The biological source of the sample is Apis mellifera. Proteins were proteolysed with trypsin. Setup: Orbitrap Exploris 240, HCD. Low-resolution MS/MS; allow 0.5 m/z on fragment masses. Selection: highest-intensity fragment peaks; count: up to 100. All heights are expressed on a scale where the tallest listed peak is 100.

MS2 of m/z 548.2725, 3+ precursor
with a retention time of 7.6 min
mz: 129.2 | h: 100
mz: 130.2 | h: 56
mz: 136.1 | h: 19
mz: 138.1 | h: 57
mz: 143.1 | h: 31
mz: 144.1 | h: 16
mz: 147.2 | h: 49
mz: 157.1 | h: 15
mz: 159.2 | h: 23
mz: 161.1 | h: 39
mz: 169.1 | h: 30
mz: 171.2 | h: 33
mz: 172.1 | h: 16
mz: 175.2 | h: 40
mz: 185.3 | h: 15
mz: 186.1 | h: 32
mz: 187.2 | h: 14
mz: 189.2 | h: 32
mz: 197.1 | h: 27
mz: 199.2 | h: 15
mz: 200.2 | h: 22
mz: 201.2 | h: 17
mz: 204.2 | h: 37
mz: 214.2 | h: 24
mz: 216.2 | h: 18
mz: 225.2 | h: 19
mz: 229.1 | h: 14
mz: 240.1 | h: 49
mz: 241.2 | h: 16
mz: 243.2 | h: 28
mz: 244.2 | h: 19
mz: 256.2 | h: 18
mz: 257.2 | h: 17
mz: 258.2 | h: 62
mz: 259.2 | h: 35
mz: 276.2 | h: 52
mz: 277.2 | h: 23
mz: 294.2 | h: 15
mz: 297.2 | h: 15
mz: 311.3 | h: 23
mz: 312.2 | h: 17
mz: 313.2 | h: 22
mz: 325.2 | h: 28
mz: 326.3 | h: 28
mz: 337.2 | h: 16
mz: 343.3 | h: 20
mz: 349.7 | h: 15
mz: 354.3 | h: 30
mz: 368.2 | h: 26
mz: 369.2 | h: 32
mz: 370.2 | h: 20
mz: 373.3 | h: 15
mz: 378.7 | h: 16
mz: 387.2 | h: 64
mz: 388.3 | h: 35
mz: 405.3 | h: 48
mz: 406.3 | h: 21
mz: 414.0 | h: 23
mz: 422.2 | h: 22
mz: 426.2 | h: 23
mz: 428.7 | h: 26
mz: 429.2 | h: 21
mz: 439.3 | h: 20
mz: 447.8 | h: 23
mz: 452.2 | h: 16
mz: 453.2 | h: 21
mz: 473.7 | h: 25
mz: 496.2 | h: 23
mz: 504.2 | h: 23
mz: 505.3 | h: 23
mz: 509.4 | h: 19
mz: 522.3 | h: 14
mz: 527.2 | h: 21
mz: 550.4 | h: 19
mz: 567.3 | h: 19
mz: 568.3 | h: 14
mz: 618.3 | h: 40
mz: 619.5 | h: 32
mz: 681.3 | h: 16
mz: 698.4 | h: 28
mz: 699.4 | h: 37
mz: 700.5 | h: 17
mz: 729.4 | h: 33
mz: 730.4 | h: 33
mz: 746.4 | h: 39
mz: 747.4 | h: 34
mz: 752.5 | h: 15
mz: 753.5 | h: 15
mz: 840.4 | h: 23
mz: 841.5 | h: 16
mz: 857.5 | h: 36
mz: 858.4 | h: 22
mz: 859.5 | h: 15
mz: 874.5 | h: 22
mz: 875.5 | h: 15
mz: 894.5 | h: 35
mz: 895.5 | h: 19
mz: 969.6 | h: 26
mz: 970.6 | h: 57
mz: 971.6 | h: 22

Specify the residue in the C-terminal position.
K, lysine.

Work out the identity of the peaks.
y2: 276.2
y1: 147.2
y3: 405.3
y5: 618.3
a2: 175.2
y6: 746.4
b7: 698.4
b3-H2O: 313.2
y7: 874.5
b5-H2O: 509.4
y7 M+1: 875.5
b7^2+: 349.7

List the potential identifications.
DSKPVNGAQQNVEEK - confident, 99%

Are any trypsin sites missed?
Count: 0.

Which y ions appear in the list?
y1, y2, y3, y5, y6 and y7.

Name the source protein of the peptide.
Vacuole membrane protein 1 isoform X1 (551036, A0A7M7IRL1), residues 13 to 27.